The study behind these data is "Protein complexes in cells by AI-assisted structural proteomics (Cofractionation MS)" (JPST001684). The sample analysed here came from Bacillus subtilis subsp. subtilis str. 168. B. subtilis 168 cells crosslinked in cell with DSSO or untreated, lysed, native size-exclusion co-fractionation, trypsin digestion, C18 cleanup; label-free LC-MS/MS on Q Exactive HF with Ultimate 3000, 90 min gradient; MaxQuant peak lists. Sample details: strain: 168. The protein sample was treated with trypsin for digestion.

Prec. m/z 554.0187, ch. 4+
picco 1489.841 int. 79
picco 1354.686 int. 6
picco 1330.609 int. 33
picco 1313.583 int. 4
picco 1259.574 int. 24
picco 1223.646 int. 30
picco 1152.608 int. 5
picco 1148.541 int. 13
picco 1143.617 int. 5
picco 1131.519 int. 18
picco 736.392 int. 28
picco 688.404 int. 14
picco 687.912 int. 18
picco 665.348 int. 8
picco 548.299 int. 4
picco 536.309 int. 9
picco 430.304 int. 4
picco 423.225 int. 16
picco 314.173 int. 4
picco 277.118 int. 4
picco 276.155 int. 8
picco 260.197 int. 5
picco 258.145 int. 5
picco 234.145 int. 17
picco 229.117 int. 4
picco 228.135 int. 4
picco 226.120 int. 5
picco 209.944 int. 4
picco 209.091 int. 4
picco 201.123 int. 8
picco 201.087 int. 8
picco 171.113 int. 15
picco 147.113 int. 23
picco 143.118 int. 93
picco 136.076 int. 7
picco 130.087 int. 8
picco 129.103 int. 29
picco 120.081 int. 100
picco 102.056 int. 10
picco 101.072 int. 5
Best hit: NKDEMERVEQAFAEIFEK
Confidence in the match: 99%
Other contenders: none found
Formula: C96H149N25O33S | Intensity explained: 53% | Protein: Glycolate oxidase subunit GlcD (glcD, P94535) | Organism: Bacillus subtilis | Neutral mass: 2212.046 Da | Order taken from the database: N1-E9
Assignments:
120.081	Imm-F
1330.609	b_11
129.103	y_1-H2O
736.392	y_6
1259.574	b_10
147.113	y_1
1131.519	b_9
423.225	y_3
102.056	Imm-E
536.309	y_4
276.155	y_2
665.348	y_5
201.087	int AE
130.087	y_1-NH3
201.123	int VE-CO
226.120	b_2-NH3
101.072	Imm-Q
258.145	y_2-H2O
1313.583	b_11-NH3
277.118	int FE
314.173	int AEI
229.117	int VE